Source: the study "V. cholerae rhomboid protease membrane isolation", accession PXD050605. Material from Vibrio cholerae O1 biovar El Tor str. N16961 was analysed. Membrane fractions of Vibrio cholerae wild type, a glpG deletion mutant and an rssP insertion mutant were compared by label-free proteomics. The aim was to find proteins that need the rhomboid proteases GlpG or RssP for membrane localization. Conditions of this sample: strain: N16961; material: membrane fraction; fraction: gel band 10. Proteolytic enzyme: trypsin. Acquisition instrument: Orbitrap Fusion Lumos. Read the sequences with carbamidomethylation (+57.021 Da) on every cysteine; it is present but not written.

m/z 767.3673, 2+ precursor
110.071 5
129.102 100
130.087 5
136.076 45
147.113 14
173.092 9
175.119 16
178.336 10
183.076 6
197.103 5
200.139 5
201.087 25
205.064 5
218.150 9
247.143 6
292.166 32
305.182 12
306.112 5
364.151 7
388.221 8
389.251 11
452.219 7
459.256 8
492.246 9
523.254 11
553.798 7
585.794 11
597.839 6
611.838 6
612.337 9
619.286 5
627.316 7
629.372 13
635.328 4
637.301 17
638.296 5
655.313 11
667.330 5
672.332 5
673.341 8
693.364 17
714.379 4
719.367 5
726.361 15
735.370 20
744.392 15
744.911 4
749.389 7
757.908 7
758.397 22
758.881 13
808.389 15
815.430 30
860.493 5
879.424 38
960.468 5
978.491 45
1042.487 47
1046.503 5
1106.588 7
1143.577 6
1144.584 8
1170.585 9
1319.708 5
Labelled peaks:
- 147.113: y1
- 218.150: y2
- 305.182: y3
- 452.219: y4
- 523.254: y5
- 693.364: y7
- 808.389: y8
- 879.424: y9
- 1042.487: y10
- 1170.585: y11
- 585.794: y11^2+
- 667.330: y12^2+
- 201.087: b2
- 364.151: b3
- 492.246: b4
- 655.313: b5
- 129.102: y1-18
- 130.087: y1-17
- 200.139: y2-18
- 388.221: y4-64
- 459.256: y5-64
- 744.392: y8-64
- 815.430: y9-64
- 978.491: y10-64
- 1106.588: y11-64
- 553.798: y11-64^2+
- 635.328: y12-64^2+
- 183.076: b2-18
- 637.301: b5-18
- 173.092: a2
- 627.316: a5
- 735.370: precursor-64^2+
- 306.112: int AM[Oxidation]S
- 136.076: imm Y
Top candidate: EAYKYADGLAM[Oxidation]SAK [0.99]
PTMs: oxidation on M11
Elemental formula: C67H104N16O23S
Monoisotopic mass: 1532.7181 Da
Precursor error: +1.3 ppm
Intensity explained: 70%
Bond coverage: 11 of 13
Protein match: Tryptophanase (tnaA, Q9KN05)
Location: 256-269
Taxon: Vibrio cholerae